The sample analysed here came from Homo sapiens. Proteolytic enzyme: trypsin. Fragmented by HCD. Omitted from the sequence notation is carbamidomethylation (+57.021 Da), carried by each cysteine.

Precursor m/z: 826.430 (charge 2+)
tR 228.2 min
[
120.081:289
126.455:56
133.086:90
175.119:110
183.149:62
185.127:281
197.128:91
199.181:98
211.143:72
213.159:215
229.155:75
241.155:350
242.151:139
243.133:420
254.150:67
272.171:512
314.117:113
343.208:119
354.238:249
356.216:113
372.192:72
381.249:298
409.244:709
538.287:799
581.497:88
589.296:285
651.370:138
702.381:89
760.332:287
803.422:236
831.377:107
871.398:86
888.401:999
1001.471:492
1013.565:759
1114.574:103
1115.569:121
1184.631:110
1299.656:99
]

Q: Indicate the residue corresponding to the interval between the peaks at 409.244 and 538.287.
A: Difference 129.043, in line with glutamate (E) (residue mass 129.043).

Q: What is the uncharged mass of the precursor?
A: It comes to 1650.845 Da, via (m/z − 1.00728) × 2.

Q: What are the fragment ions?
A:
175.119 y1
272.171 y2
343.208 y3
760.332 y6
831.377 y7
888.401 y8
1001.471 y9
1114.574 y10
409.244 b4
538.287 b5
651.370 b6
381.249 a4
185.127 int AL
242.151 int LGA
243.133 int LE
356.216 int LLE
1115.569 y10 isotope

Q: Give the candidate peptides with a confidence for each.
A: [Gln->pyro-Glu]-QALLELLGACQEAPR
P(correct): 99%
Other candidates: none close

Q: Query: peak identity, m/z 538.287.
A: The m/z 538.287 peak is b5, meaning the first 5 residues (QALLE), charge 1+.

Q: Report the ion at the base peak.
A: That's y8 at m/z 888.401, in other words the last 8 residues (GACQEAPR), charge 1+.

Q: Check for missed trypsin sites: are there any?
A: Zero.